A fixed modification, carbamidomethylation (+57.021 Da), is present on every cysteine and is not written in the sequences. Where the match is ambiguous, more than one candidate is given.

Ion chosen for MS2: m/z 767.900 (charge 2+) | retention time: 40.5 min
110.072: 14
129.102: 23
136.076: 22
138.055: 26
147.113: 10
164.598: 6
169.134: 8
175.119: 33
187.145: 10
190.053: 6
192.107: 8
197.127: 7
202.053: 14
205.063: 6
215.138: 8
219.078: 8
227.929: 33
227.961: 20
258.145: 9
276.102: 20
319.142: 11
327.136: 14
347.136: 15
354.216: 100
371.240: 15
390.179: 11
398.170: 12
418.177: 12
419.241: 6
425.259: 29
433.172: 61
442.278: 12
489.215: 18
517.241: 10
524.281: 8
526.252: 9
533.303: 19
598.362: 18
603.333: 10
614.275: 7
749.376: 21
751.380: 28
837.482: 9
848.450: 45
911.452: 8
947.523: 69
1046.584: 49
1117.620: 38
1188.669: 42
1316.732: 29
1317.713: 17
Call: AM(ox)GAAAVVVTDLSASR
Certainty: very high
Modifications: oxidation on M2
Molecular formula: C63H111N19O23S
Calculated monoisotopic mass: 1533.7821 Da
Backbone bonds with an ion: 10 of 15
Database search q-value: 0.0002
Neutral mass: 1533.785 Da
Peak assignments: y1 (175.119), M(ox)G internal (205.063), b2 (219.078), b3 (276.102), a4 (319.142), b4 (347.136), a5 (390.179), b5 (418.177), b6 (489.215), b7-CH4SO (524.281), y5 (533.303), y7 (749.376), y8 (848.450), y9 (947.523), y10 (1046.584), y11 (1117.620), y12 (1188.669), y14 (1316.732)

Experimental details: Organisms in this study: Mus musculus and Heterocephalus glaber. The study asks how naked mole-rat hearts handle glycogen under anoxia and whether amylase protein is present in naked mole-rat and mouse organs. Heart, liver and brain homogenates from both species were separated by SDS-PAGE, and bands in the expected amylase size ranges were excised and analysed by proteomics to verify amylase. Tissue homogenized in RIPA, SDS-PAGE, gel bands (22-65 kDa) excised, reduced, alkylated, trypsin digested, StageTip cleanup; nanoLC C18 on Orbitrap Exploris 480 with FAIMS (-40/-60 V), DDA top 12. Experimental condition: extract: in-gel tryptic digest. Proteolytic enzyme: trypsin. Mass spectrometer Orbitrap Exploris 480, fragmentation HCD.